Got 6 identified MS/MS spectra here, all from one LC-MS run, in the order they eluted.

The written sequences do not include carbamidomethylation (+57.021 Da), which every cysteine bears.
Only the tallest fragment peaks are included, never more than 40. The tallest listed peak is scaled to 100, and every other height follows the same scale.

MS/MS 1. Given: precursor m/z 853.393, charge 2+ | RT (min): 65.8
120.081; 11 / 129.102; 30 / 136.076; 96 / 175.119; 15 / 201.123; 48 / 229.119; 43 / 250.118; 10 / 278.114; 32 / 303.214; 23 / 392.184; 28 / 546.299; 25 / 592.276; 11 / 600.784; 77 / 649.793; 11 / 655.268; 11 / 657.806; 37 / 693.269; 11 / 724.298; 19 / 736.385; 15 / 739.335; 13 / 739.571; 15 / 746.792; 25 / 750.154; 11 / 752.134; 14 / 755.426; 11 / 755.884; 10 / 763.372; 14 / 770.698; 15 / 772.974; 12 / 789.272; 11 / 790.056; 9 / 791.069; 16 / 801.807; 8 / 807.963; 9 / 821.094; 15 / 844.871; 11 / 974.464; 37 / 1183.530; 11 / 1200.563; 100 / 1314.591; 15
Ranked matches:
#1 DLYNPEGQQDQDRK (good)
Intensity explained: 69%; Bonds covered: 6 of 13; From protein: A-kinase anchor protein 4 (AKAP4, Q5JQC9); Order not fixed by the main ion series: D1-L2, P5-E6, G7-D10, Q11-D12, R13-K14
Matched peaks: y1-H2O+ 129.102 | imm. Y 136.076 | a2+ 201.123 | b2+ 229.119 | int(YN-CO) 250.118 | int(YN) 278.114 | y2+ 303.214 | b3+ 392.184 | y4+ 546.299 | y10-NH3++ 592.276 | y10++ 600.784 | int(PEGQQD) 655.268 | y11++ 657.806 | y12++ 739.335 | prec-NH3++ 844.871 | y8+ 974.464 | y10-NH3+ 1183.530 | y10+ 1200.563

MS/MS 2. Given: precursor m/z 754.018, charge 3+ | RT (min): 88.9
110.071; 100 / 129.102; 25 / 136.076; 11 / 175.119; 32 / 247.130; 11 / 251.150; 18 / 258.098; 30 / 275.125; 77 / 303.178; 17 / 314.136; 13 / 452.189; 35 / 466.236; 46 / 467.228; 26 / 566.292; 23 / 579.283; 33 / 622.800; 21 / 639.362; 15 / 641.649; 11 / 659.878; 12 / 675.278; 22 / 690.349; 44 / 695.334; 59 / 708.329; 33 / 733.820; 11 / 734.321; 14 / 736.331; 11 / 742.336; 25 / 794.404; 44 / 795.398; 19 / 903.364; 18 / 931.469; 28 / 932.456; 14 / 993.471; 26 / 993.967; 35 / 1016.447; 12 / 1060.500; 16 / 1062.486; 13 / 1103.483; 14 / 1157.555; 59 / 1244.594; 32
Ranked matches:
#1 HHGQEEQGLSPEHVEVYER (firm)
Intensity explained: 75%; Bonds covered: 12 of 18; From protein: Protamine-2 (PRM2, P04554); Order not fixed by the main ion series: G3-G8, Y17-E18
Matched peaks: imm. H 110.071 | imm. Y 136.076 | y1+ 175.119 | a2+ 247.130 | b2+ 275.125 | b3-H2O+ 314.136 | b8++ 452.189 | y7++ 466.236 | y3+ 467.228 | y4+ 566.292 | y9++ 579.283 | y10++ 622.800 | y5+ 695.334 | y18+++ 708.329 | b13++ 733.820 | b13++ iso1 734.321 | y6+ 794.404 | b8+ 903.364 | y7+ 931.469 | y17++ 993.471 | y17++ iso1 993.967 | b9+ 1016.447 | y8+ 1060.500 | b10+ 1103.483 | y9+ 1157.555 | y10+ 1244.594

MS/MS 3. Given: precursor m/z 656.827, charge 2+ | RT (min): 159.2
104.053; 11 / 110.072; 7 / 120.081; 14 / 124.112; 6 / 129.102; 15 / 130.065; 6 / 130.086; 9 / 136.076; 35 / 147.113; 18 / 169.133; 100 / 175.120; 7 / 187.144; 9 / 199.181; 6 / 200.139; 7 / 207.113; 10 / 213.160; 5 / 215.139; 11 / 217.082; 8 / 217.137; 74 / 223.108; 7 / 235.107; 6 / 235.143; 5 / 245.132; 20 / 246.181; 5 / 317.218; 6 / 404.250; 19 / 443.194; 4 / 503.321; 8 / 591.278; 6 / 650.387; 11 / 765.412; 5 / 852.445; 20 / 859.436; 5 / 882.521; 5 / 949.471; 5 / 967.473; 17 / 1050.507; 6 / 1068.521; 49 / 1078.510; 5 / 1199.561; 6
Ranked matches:
#1 LMTDSDFVSAVK (firm)
Intensity explained: 58%; Bonds covered: 11 of 11; From protein: A-kinase anchor protein 4 (AKAP4, Q5JQC9); Order not fixed by the main ion series: none
Matched peaks: imm. M 104.053 | imm. F 120.081 | y1-H2O+ 129.102 | y1-NH3+ 130.086 | y1+ 147.113 | int(TD) 217.082 | a2+ 217.137 | b2+ 245.132 | y2+ 246.181 | y3+ 317.218 | y4+ 404.250 | b4-H2O+ 443.194 | y5+ 503.321 | y11-H2O++ 591.278 | y6+ 650.387 | y7+ 765.412 | y8+ 852.445 | y9-H2O+ 949.471 | y9+ 967.473 | y10-H2O+ 1050.507 | y10+ 1068.521 | y11+ 1199.561

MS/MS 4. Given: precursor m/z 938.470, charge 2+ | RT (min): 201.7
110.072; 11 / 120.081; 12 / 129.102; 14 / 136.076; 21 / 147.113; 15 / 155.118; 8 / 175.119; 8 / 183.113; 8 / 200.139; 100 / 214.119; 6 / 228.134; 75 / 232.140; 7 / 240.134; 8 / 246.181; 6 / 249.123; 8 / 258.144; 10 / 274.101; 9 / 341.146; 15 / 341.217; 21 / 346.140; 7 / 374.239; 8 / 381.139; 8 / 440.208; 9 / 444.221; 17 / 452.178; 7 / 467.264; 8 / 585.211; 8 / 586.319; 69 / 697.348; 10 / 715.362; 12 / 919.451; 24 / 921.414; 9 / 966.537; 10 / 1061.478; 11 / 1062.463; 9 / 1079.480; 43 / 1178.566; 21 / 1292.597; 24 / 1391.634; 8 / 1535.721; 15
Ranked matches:
#1 NILGSVNVCGFEPDQVK (firm)
Intensity explained: 74%; Bonds covered: 10 of 16; From protein: Outer dense fiber protein 1 (ODF1, Q14990); Order not fixed by the main ion series: N1-I2, G4-V6, N7-V8, G10-F11, P13-D14
Matched peaks: imm. F 120.081 | y1-H2O+ 129.102 | y1+ 147.113 | a2+ 200.139 | int(VN) 214.119 | b2+ 228.134 | int(LGS-H2O) 240.134 | y2+ 246.181 | int(LGS) 258.144 | int(PDQ) 341.146 | b3+ 341.217 | y3+ 374.239 | b5-H2O+ 467.264 | y5+ 586.319 | y6-H2O+ 697.348 | y6+ 715.362 | y8+ 919.451 | y9-H2O+ 1061.478 | y9-NH3+ 1062.463 | y9+ 1079.480 | y11+ 1292.597 | y14+ 1535.721

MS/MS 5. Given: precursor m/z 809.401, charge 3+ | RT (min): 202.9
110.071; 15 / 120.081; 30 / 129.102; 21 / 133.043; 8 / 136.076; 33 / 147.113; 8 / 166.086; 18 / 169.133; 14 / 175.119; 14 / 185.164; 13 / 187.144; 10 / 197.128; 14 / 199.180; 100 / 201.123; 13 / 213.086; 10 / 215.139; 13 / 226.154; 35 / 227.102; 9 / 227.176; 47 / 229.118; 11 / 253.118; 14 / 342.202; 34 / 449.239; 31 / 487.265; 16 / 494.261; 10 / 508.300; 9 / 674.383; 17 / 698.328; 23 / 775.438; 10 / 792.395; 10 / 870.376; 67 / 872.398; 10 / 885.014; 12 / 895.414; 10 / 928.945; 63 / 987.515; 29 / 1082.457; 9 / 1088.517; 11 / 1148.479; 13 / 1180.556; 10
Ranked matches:
#1 LLDLDPRPTMDGDPDTPKPVSF (good)
Intensity explained: 62%; Bonds covered: 9 of 21; From protein: Cathelicidin antimicrobial peptide (CAMP, P49913); Order not fixed by the main ion series: L4-D5, P6-D13, P14-D15, P17-K18, P19-V20
Matched peaks: imm. F 120.081 | y1+ 166.086 | int(PV-CO) 169.133 | int(PV) 197.128 | a2+ 199.180 | int(LD-CO) 201.123 | int(DP) 213.086 | int(PK) 226.154 | b2+ 227.176 | int(LD) 229.118 | y2+ 253.118 | b3+ 342.202 | y4+ 449.239 | y9++ 494.261 | y6+ 674.383 | int(PRPTMD) 698.328 | y7+ 775.438 | y17++ 928.945 | y9+ 987.515

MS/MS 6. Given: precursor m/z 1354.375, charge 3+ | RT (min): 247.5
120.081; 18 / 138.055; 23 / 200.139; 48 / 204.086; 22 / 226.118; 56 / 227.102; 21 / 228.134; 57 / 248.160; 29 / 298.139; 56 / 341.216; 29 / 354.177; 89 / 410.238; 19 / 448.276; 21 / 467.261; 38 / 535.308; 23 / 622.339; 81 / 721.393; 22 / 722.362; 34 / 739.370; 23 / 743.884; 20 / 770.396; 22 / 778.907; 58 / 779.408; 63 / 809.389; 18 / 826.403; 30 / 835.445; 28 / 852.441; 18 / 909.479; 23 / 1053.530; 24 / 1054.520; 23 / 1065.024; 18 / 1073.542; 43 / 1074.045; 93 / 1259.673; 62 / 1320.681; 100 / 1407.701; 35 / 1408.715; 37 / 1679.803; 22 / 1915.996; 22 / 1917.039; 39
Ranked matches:
#1 NIISLGDPLHQAPEALFVPQQLGSQSPGLSNMVSSSITK (good)
Intensity explained: 79%; Bonds covered: 14 of 38; From protein: Actin-related protein T2 (ACTRT2, Q8TDY3); Order not fixed by the main ion series: N1-I2, S4-A12, P13-A15, F17-V18, P19-Q25, P27-L29, S30-N31, M32-V33, S36-I37, T38-K39
Matched peaks: imm. F 120.081 | a2+ 200.139 | int(PQ) 226.118 | int(PE) 227.102 | b2+ 228.134 | y2+ 248.160 | int(APE) 298.139 | b3+ 341.216 | int(PQQ) 354.177 | b4-H2O+ 410.238 | y4+ 448.276 | int(PQQL) 467.261 | y5+ 535.308 | y6+ 622.339 | b15-NH3++ 770.396 | b15++ 778.907 | b15++ iso1 779.408 | b16++ 835.445 | y8+ 852.441 | y10+ 1053.530 | y21-NH3++ 1065.024 | y21++ 1073.542 | y21++ iso1 1074.045 | b12+ 1259.673 | y13+ 1320.681 | y14+ 1407.701 | y14+ iso1 1408.715

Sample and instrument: Sample: Homo sapiens. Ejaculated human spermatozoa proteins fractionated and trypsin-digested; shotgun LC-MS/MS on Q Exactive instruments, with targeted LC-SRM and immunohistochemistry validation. Recorded for this sample: material: ejaculated spermatozoa. Fragmentation technique: HCD.